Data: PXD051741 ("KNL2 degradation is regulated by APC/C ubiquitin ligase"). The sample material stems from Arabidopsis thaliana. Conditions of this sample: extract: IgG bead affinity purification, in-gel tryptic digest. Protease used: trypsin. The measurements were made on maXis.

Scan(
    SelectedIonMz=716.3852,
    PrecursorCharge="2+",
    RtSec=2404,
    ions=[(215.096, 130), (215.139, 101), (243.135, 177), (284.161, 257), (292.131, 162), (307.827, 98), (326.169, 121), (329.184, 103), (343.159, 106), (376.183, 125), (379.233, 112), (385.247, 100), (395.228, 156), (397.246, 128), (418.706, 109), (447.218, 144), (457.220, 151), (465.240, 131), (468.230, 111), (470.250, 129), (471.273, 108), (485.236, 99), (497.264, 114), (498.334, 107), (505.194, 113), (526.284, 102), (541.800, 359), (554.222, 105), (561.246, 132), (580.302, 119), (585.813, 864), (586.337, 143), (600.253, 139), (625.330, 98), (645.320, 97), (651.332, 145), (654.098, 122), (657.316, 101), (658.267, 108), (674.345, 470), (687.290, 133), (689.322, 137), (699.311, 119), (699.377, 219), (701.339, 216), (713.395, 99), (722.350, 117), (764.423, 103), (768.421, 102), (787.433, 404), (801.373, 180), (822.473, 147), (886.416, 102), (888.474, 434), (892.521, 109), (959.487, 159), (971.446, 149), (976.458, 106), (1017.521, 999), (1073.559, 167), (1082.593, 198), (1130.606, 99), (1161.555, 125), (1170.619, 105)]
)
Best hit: LTSLETINLADNK
Probability: 0.99
Modifications: none | Monoisotopic mass: 1430.7617 Da | Precursor mass error: -4.1 ppm | Intensity explained: 33% | Cleavages seen: 8 of 12 | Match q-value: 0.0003 | Measured neutral mass: 1430.756 Da | Order taken from the database: L1-T2, N8-L9, D11-K13
Fragment annotation: 376.183 y3, 447.218 y4, 674.345 y6, 787.433 y7, 888.474 y8, 1017.521 y9, 1130.606 y10, 215.139 b2, 657.316 y6-NH3, 651.332 y12-NH3++, 284.161 b3-H2O, 397.246 b4-H2O, 526.284 b5-H2O, 329.184 internal TIN